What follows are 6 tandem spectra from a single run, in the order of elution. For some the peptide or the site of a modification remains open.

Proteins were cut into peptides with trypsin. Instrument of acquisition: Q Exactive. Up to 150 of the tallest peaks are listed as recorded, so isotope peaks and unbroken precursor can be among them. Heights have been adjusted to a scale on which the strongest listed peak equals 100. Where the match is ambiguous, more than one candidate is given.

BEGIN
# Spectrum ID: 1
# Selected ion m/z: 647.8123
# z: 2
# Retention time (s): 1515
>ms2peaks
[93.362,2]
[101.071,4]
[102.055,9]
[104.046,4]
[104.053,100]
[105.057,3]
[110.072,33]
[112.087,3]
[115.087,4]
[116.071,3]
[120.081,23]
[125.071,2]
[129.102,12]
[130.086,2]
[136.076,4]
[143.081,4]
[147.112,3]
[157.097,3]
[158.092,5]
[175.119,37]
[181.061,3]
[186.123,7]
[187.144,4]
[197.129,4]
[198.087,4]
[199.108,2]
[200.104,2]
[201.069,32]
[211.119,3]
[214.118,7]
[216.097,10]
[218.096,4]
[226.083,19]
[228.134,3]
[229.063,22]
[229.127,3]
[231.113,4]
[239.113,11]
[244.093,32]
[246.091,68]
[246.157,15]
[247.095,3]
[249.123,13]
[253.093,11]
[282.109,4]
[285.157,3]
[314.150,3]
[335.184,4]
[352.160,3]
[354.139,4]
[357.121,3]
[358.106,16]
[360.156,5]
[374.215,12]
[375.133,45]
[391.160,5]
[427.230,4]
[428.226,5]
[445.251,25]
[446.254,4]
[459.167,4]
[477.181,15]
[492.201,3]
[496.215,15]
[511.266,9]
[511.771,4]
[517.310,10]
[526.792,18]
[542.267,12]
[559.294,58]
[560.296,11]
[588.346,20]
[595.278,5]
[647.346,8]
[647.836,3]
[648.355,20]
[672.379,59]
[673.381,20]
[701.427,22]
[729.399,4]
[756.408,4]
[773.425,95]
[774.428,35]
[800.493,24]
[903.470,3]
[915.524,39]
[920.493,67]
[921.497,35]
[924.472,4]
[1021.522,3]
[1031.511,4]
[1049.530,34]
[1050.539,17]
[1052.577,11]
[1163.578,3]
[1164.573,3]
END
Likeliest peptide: no peptide assigned

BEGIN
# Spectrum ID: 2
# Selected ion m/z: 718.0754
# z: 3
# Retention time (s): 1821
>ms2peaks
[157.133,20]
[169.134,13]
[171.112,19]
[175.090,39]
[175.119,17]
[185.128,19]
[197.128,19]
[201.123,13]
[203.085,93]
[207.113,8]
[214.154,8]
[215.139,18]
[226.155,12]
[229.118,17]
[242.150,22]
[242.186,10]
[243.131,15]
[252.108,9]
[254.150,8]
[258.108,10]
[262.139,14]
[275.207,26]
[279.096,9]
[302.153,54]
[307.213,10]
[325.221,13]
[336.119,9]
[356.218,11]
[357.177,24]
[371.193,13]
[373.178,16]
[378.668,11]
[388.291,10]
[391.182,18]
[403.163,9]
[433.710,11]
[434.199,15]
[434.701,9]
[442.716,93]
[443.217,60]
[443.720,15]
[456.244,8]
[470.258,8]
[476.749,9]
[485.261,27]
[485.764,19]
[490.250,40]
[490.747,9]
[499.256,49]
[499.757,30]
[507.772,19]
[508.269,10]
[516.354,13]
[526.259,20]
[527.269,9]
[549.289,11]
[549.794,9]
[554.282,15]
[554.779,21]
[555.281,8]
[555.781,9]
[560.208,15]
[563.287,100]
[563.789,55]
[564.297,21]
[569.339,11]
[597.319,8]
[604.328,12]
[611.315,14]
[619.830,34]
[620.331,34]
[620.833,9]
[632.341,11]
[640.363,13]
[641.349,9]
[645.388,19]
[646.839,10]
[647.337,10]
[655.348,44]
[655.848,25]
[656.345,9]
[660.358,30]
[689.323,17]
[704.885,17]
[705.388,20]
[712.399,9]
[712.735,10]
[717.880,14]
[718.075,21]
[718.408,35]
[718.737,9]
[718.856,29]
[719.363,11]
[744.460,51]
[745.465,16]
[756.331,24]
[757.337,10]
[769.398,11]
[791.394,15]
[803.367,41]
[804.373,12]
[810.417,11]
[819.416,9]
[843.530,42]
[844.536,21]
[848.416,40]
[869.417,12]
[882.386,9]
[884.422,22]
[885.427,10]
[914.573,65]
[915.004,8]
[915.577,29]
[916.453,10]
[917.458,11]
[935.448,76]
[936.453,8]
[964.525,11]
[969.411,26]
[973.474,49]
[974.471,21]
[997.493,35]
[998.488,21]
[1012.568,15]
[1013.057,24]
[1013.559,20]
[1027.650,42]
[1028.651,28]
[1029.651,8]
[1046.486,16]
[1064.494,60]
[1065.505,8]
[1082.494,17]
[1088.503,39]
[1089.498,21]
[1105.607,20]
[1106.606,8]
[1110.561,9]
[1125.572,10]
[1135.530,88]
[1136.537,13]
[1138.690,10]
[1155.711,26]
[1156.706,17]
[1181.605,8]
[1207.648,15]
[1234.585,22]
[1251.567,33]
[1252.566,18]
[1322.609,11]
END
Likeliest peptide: KPVGYSHDIQLAVVEQLKK [99%]
Monoisotopic mass: 2151.2052 Da
Share of listed intensity explained: 47%
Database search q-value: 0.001
Order taken from the database: G4-S6
Labelled peaks:
y2 275.207
y3 388.291
y4 516.354
y5 645.388
y6 744.460
y7 843.530
y8 914.573
y9 1027.650
y10 1155.711
y18++ 1012.568
b2 226.155
b3 325.221
b6 632.341
b7 769.398
b8 884.422
b8++ 442.716
b9 997.493
b9++ 499.256
b10 1125.572
b10++ 563.287
b11++ 619.830
b12++ 655.348
b13++ 704.885
y10-NH3 1138.690
b3-H2O 307.213
b8-H2O++ 433.710
b8-NH3++ 434.199
b9-H2O++ 490.250
b10-H2O++ 554.282
b10-NH3++ 554.779
b11-NH3++ 611.315
b12-NH3++ 646.839
b15-NH3++ 810.417
p-NH3+++ 712.399
p+++ 718.075
int. PVG 254.150
int. DIQ 357.177
int. EQL 371.193
int. VVEQ 456.244
int. DIQL 470.258
b8-NH3++ isotope 434.701
b8++ isotope 443.217
b8++ 2nd isotope 443.720
b9-H2O++ isotope 490.747
b9++ isotope 499.757
b10-NH3++ isotope 555.281
b10-NH3++ 2nd isotope 555.781
b10++ isotope 563.789
b11++ isotope 620.331
b11++ 2nd isotope 620.833
b12-NH3++ isotope 647.337
b12++ isotope 655.848
b12++ 2nd isotope 656.345
b13++ isotope 705.388
p-NH3+++ isotope 712.735
p+++ isotope 718.408
p+++ 2nd isotope 718.737
y6 isotope 745.465
y7 isotope 844.536
b8 isotope 885.427
y8 isotope 915.577
b9 isotope 998.488
y9 isotope 1028.651
y9 2nd isotope 1029.651
y10 isotope 1156.706

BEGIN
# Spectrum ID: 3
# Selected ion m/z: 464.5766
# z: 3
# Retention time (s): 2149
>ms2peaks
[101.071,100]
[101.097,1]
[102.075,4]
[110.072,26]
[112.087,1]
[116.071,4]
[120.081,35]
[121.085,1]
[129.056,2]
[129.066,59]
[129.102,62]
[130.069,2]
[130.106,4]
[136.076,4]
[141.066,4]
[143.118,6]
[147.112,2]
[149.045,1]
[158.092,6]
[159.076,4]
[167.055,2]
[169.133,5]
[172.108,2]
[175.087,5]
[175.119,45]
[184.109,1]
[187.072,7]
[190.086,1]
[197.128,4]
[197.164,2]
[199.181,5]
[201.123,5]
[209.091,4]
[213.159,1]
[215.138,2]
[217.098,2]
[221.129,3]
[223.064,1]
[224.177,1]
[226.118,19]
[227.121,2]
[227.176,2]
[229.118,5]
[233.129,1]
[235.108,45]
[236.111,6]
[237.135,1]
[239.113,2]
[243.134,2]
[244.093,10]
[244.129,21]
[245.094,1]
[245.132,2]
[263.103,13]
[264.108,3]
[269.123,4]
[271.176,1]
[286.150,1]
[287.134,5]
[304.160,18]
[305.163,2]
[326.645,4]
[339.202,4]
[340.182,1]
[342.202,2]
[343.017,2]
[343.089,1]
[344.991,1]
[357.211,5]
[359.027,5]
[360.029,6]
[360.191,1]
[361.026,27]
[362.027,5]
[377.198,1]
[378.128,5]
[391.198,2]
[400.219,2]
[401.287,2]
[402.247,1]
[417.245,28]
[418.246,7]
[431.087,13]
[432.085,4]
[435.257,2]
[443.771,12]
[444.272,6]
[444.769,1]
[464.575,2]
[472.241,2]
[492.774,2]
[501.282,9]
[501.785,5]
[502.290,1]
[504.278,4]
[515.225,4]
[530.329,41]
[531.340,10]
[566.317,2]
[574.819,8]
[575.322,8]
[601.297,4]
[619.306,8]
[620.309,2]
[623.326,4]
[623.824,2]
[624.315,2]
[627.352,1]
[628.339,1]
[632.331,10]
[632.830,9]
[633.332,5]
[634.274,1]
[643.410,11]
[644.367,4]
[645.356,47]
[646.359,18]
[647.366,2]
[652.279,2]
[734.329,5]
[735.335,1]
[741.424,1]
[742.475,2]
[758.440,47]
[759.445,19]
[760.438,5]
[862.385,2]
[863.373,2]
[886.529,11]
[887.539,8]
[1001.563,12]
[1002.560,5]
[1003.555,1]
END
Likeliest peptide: unknown

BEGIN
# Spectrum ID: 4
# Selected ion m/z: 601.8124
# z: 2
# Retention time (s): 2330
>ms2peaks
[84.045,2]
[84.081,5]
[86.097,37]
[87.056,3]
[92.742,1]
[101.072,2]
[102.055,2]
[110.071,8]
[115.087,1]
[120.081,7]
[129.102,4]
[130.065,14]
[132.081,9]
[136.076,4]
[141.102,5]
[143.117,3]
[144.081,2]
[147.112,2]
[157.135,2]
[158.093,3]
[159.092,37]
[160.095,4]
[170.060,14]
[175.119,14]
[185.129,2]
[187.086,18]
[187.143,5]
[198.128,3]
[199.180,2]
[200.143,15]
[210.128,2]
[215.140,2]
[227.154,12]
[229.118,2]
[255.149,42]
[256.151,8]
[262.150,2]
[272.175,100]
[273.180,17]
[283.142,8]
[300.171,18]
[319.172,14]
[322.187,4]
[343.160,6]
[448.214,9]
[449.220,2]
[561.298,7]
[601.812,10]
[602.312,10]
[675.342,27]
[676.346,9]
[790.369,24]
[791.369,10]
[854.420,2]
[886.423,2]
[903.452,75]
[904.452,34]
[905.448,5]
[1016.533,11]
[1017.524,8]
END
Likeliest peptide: WILDNVE[Methyl]GSR [35%]
Labelled peaks:
y1 175.119
y2 262.150
y3 319.172
y5 561.298
y6 675.342
y7 790.369
y8 903.452
y9 1016.533
b2 300.171
y1-NH3 158.093
y8-NH3 886.423
a2 272.175
p++ 601.812
int. LD 229.118
int. LDN 343.160
immonium L/I 86.097
immonium N 87.056
immonium W 159.092
immonium W isotope 160.095
a2 isotope 273.180
p++ isotope 602.312
y6 isotope 676.346
y7 isotope 791.369
y8 isotope 904.452
y8 2nd isotope 905.448

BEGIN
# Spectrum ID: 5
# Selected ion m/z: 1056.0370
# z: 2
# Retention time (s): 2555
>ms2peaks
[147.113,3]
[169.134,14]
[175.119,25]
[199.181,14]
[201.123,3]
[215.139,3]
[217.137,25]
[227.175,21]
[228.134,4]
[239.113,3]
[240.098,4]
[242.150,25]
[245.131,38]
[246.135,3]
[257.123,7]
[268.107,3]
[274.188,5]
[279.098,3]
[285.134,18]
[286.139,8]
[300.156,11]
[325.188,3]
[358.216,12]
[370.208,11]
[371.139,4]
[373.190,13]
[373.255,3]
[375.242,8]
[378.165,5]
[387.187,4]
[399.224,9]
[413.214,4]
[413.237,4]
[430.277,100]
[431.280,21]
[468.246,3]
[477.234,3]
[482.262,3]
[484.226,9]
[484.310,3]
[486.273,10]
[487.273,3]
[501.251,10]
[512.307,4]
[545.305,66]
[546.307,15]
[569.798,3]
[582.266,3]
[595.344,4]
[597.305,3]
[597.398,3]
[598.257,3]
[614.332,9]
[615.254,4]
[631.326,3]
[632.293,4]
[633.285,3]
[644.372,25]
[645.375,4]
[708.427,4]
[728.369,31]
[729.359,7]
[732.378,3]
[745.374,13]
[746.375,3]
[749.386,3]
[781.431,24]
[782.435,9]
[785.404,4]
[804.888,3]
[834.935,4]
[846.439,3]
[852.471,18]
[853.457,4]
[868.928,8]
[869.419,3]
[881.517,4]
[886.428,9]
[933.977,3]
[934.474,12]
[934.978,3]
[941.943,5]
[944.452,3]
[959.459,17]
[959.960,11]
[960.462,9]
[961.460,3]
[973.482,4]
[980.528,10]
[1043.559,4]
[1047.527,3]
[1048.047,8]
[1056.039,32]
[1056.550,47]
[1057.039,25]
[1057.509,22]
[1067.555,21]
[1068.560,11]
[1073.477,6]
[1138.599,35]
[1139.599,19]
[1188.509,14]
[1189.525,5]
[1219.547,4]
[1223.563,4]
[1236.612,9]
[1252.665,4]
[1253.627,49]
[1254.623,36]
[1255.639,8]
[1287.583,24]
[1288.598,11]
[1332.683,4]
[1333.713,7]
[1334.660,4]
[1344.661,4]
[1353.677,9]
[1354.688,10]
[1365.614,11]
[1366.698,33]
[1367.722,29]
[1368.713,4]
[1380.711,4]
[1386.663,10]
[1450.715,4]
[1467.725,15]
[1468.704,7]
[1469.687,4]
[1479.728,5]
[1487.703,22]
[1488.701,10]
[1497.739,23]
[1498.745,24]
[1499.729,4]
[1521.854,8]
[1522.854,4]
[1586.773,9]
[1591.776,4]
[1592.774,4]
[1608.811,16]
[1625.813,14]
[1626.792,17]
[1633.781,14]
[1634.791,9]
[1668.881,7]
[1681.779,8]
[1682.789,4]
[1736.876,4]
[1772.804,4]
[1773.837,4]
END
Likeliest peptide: LMLQQMIDASQAHVN[Deamidated]GVVR [99%]
Monoisotopic mass: 2110.0663 Da
Share of listed intensity explained: 56%
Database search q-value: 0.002
Order taken from the database: L1-M2
Labelled peaks:
y1 175.119
y2 274.188
y3 373.255
y4 430.277
y5 545.305
y6 644.372
y7 781.431
y8 852.471
y9 980.528
y10 1067.555
y11 1138.599
y11++ 569.798
y12 1253.627
y13 1366.698
y14 1497.739
y14++ 749.386
y15 1625.813
y17++ 933.977
b2 245.131
b3 358.216
b4 486.273
b5 614.332
b6 745.374
b8 973.482
b13 1467.725
y12-NH3 1236.612
y14-H2O 1479.728
y15-NH3++ 804.888
y16-NH3++ 868.928
b5-NH3 597.305
a2 217.137
p-NH3++ 1047.527
p++ 1056.039
int. LQ 242.150
int. QQ 257.123
int. IDA 300.156
int. LQQ 370.208
int. MLQ 373.190
int. IDAS 387.187
int. MLQQ 501.251
b2 isotope 246.135
y4 isotope 431.280
b4 isotope 487.273
y5 isotope 546.307
y6 isotope 645.375
b6 isotope 746.375
y7 isotope 782.435
p++ isotope 1056.550
y10 isotope 1068.560
y11 isotope 1139.599
y12 isotope 1254.623
y14 isotope 1498.745

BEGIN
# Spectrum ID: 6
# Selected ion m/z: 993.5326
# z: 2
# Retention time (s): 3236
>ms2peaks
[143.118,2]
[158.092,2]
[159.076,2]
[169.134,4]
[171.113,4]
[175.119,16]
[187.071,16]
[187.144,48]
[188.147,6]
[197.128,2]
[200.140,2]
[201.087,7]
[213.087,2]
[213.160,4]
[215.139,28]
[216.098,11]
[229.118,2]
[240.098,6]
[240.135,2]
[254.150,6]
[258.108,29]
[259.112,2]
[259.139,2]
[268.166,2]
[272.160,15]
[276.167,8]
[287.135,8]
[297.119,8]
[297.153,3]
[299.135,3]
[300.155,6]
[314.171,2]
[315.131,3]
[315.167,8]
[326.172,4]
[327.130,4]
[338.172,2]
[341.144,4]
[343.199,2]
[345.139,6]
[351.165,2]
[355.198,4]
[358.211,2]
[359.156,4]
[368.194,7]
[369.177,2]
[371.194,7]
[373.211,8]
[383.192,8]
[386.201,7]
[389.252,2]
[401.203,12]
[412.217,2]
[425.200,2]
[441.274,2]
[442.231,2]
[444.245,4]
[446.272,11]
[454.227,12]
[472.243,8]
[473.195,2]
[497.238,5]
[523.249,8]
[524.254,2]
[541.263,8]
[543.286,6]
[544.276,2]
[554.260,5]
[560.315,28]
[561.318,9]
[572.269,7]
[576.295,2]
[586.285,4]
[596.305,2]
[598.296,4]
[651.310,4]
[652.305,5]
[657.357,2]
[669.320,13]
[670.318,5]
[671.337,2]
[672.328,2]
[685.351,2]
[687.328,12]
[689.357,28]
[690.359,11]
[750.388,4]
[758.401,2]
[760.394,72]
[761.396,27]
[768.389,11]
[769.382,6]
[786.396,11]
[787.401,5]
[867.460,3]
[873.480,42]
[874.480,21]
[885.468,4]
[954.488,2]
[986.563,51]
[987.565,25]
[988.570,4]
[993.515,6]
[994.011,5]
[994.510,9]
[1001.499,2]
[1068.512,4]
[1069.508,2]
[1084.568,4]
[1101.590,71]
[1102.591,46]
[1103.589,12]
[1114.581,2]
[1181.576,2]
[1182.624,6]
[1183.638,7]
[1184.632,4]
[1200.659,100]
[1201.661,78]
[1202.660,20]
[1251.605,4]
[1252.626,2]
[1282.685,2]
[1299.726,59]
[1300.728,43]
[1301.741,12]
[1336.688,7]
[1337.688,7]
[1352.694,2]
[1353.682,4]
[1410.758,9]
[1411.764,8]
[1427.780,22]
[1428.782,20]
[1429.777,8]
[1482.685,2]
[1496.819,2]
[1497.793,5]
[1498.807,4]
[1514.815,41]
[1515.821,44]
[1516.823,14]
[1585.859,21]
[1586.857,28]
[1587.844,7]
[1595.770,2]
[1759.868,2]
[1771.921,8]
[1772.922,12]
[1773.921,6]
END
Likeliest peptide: TLGEASQVVDLLAENGLSR[Methyl] [40%]
Labelled peaks:
y2 276.167
y3 389.252
y4 446.272
y5 560.315
y6 689.357
y7 760.394
y8 873.480
y9 986.563
y10 1101.590
y11 1200.659
y12 1299.726
y13 1427.780
y14 1514.815
y15 1585.859
y17 1771.921
b2 215.139
b3 272.160
b4 401.203
b5 472.243
b7 687.328
b8 786.396
b9 885.468
y2-NH3 259.139
y5-NH3 543.286
y6-NH3 672.328
y10-NH3 1084.568
y11-NH3 1183.638
y13-NH3 1410.758
y14-H2O 1496.819
y14-NH3 1497.793
b2-H2O 197.128
b3-H2O 254.150
b4-H2O 383.192
b5-H2O 454.227
b6-H2O 541.263
b7-H2O 669.320
b8-H2O 768.389
b9-H2O 867.460
a2 187.144
a4 373.211
a5 444.245
a8 758.401
int. LG-CO 143.118
int. AS 159.076
int. LG 171.113
int. GE 187.071
int. EA 201.087
int. SQ 216.098
int. DL 229.118
int. GEA-H2O 240.098
int. GEA 258.108
int. ASQ 287.135
int. AEN-H2O 297.119
int. SQV-H2O 297.153
int. LGE 300.155
int. VVD 314.171
int. AEN 315.131
int. SQV 315.167
int. GEAS 345.139
int. LGEA 371.194
int. ASQV 386.201
int. VDLL 441.274
int. QVVD 442.231
a2 isotope 188.147
int. GEA isotope 259.112
y5 isotope 561.318
b7-H2O isotope 670.318
y6 isotope 690.359
y7 isotope 761.396
b8 isotope 787.401
y8 isotope 874.480
y9 isotope 987.565
y9 2nd isotope 988.570
y10 isotope 1102.591
y10 2nd isotope 1103.589
y11-NH3 isotope 1184.632
y11 isotope 1201.661
y11 2nd isotope 1202.660
y12 isotope 1300.728
y12 2nd isotope 1301.741
y13-NH3 isotope 1411.764
y13 isotope 1428.782
y13 2nd isotope 1429.777
y14-NH3 isotope 1498.807
y14 isotope 1515.821
y14 2nd isotope 1516.823
y15 isotope 1586.857
y17 isotope 1772.922
y17 2nd isotope 1773.921